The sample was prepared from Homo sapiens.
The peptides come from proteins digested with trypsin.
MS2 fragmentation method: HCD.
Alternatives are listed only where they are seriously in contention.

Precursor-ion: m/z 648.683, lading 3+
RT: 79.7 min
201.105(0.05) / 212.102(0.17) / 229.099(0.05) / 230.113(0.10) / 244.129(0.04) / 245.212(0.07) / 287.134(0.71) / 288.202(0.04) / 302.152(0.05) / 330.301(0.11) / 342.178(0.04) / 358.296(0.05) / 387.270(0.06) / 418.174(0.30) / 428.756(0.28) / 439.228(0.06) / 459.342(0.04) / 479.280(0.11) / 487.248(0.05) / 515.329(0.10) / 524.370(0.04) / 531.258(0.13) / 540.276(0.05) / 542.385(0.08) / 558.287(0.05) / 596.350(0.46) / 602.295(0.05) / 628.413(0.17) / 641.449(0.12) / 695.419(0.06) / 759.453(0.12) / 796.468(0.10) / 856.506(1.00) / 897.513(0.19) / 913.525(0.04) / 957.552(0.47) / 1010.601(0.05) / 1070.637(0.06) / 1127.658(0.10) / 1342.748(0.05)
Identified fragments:
ion	m/z
y2	288.202
y3	387.270
y4	515.329
y5	628.413
y6	759.453
y7	856.506
y7++	428.756
y8	957.552
y8++	479.280
y9	1070.637
y10	1127.658
y13	1342.748
b2	230.113
b3	287.134
b4	418.174
b5	531.258
b6	602.295
b2-H2O	212.102
internal PM-CO	201.105
internal PM	229.099
internal GMI	302.152
Proposed peptide: (+43.01)-SVGMIAGGTGITPMLQVIR - 0.99
Matched intensity: 71% | Protein: NADH-cytochrome b5 reductase 3 (CYB5R3, P00387) | Residues: 174-192 | Species: Homo sapiens | Residues whose order the peaks leave open: S1-V2, G7-T9, I18-R19